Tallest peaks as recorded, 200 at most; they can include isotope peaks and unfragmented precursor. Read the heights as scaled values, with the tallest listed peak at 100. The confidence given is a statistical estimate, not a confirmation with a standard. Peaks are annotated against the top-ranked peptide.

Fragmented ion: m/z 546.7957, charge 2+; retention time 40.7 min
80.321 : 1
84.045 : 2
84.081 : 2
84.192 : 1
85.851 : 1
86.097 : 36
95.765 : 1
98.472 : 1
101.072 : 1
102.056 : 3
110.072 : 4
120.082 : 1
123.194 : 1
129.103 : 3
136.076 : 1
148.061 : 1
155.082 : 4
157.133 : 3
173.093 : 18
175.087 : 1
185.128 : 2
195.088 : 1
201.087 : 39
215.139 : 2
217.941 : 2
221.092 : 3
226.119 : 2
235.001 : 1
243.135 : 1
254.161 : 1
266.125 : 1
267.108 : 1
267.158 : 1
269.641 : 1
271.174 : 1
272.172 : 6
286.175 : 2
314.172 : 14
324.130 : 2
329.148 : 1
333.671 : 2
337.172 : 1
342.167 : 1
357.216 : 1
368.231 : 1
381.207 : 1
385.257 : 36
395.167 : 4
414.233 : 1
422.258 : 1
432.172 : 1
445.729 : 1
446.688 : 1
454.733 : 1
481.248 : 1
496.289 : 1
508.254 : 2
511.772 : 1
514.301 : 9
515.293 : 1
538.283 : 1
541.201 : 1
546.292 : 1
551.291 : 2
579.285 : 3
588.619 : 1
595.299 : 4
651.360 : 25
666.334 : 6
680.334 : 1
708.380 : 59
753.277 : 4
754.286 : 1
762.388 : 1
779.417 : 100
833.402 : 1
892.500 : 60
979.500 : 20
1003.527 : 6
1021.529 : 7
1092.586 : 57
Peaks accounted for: imm(E-H2O) at 84.045; imm(L/I) at 86.097; imm(E) at 102.056; imm(H) at 110.072; int IA-CO at 157.133; a2 at 173.093; int IA at 185.128; int GH at 195.088; b2 at 201.087; int EI-CO at 215.139; int EI at 243.135; int PR at 254.161; int AGH at 266.125; int HE at 267.108; y2-NH3 at 271.174; a3 at 286.175; b3 at 314.172; int GHE at 324.130; y3-NH3 at 368.231; y7-H2O++ at 381.207; y3 at 385.257; int AGHE at 395.167; b9++ at 481.248; y4-H2O at 496.289; y4 at 514.301; parent-NH3++ at 538.283; a6 at 551.291; b6 at 579.285; y5 at 651.360; y6 at 708.380; y7-NH3 at 762.388; y7 at 779.417; y8 at 892.500; y9-H2O at 1003.527; parent at 1092.586
First choice: AEIAGHEPRI [0.99]
PTMs: none
Calculated mass: 1091.5724 Da
Precursor error: +4.1 ppm
Matched intensity: 84%
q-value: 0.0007
From protein: Spectrin alpha chain, non-erythrocytic 1 (SPTAN1, Q13813)

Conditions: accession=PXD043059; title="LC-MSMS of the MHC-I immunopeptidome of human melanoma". Species sampled: Homo sapiens. Sample details: extract: MHC class I immunoprecipitated peptides. The analysis was done without digesting the sample with a protease. What were the spectra measured on? orbitrap.